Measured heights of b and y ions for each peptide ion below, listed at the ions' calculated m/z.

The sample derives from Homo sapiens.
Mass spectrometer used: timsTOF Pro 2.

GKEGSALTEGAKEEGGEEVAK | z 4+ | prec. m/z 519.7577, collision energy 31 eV
315.166;86 (b3+),
446.261;97 (y4+),
530.257;46 (b6+),
575.304;67 (y5+),
602.296;94 (y12++),
632.325;35 (y6+),
643.341;37 (b7+),
689.346;96 (y7+),
717.341;45 (y14++),
744.389;44 (b8+),
773.883;100 (y15++),
818.389;64 (y8+),
947.432;61 (y9+),
1146.564;39 (y11+)

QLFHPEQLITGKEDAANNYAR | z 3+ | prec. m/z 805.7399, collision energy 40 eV
242.150;8 (b2+),
389.218;45 (b3+),
409.219;32 (y3+),
440.719;35 (b7++),
497.261;27 (b8++),
512.228;46 (y9++),
523.262;28 (y4+),
526.277;47 (b4+),
553.803;27 (b9++),
576.276;40 (y10++),
604.327;26 (b10++),
604.786;56 (y11++),
623.330;18 (b5+),
632.838;22 (b11++),
637.305;99 (y5+),
655.310;48 (y12++),
696.885;35 (b12++),
708.342;23 (y6+),
711.852;37 (y13++),
752.373;8 (b6+),
761.407;36 (b13++),
768.394;32 (y14++),
779.379;60 (y7+),
818.920;35 (b14++),
832.424;17 (y15++),
854.439;31 (b15++),
880.431;11 (b7+),
894.406;55 (y8+),
896.945;27 (y16++),
945.471;100 (y17++),
946.979;34 (b17++),
993.515;67 (b8+),
1014.001;47 (y18++),
1023.449;100 (y9+),
1087.535;59 (y19++),
1106.599;34 (b9+),
1121.050;27 (b20++),
1144.077;32 (y20++),
1151.544;9 (y10+),
1207.647;30 (b10+),
1208.565;28 (y11+),
1264.668;19 (b11+),
1309.613;49 (y12+),
1392.763;19 (b12+),
1422.697;16 (y13+),
1535.781;11 (y14+)

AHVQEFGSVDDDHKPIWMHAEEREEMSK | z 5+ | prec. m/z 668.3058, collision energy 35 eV
365.185;100 (y3+),
436.230;36 (b4+),
494.228;36 (y4+),
565.273;58 (b5+),
623.271;48 (y5+),
623.280;92 (y10++),
650.776;60 (b12++),
712.341;34 (b6+),
769.363;92 (b7+),
781.840;50 (y12++),
838.382;39 (y13++),
856.395;51 (b8+),
886.908;19 (y14++),
1019.485;53 (y16++),
1108.494;47 (y9+),
1245.553;31 (y10+),
1376.593;30 (y11+)

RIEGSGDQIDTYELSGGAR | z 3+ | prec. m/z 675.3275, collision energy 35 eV
303.178;18 (y3+),
358.172;18 (b7++),
360.199;23 (y4+),
399.235;32 (b3+),
422.201;19 (b8++),
447.231;39 (y5+),
456.257;36 (b4+),
477.238;32 (y9++),
478.743;19 (b9++),
536.257;34 (b10++),
543.289;65 (b5+),
560.315;58 (y6+),
586.781;31 (b11++),
600.310;23 (b6+),
668.312;30 (b12++),
689.358;69 (y7+),
715.337;69 (b7+),
732.834;27 (b13++),
832.892;15 (b15++),
843.396;100 (b8+),
852.421;82 (y8+),
953.469;17 (y9+),
956.480;29 (b9+),
1068.496;42 (y10+),
1071.506;18 (b10+),
1172.554;39 (b11+),
1181.580;12 (y11+),
1335.618;19 (b12+),
1464.660;23 (b13+)

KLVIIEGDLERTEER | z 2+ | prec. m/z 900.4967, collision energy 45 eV
304.162;96 (y2+),
690.353;100 (y5+),
868.514;61 (b8+),
1104.528;93 (y9+),
1233.571;47 (y10+),
1496.832;99 (b13+)

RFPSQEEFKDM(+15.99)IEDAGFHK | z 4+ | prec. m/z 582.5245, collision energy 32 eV
304.177;59 (b2+),
373.185;100 (b6++),
401.230;51 (b3+),
431.240;6 (y3+),
458.730;88 (y8++),
488.262;32 (y4+),
559.299;43 (y5+),
575.288;59 (b9++),
616.320;43 (b5+),
632.801;59 (b10++),
653.808;64 (y11++),
674.326;50 (y6+),
706.319;38 (b11++),
727.343;48 (y12++),
745.363;39 (b6+),
803.368;26 (y7+),
856.385;76 (y14++),
874.405;30 (b7+),
1021.474;33 (b8+),
1022.459;43 (b17++),
1178.515;16 (y10+)

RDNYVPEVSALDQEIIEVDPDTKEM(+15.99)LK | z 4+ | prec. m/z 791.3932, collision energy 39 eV
324.659;88 (b5++),
373.185;61 (b6++),
386.178;62 (b3+),
407.232;62 (y3+),
437.706;92 (b7++),
487.241;60 (b8++),
489.252;61 (y8++),
530.757;77 (b9++),
546.766;59 (y9++),
549.242;51 (b4+),
566.275;49 (b10++),
596.300;55 (y10++),
648.310;100 (b5+),
660.821;57 (y11++),
664.370;39 (y5+),
773.905;43 (y13++),
838.427;32 (y14++),
874.405;43 (b7+),
902.456;41 (y15++),
959.969;46 (y16++),
973.474;55 (b8+),
977.497;60 (y8+),
1016.511;46 (y17++),
1052.030;38 (y18++),
1060.506;38 (b9+),
1092.524;35 (y9+),
1093.534;19 (b19++),
1095.546;40 (y19++),
1131.543;44 (b10+),
1191.593;26 (y10+),
1209.601;37 (y21++),
1258.128;86 (y22++),
1433.719;7 (y12+)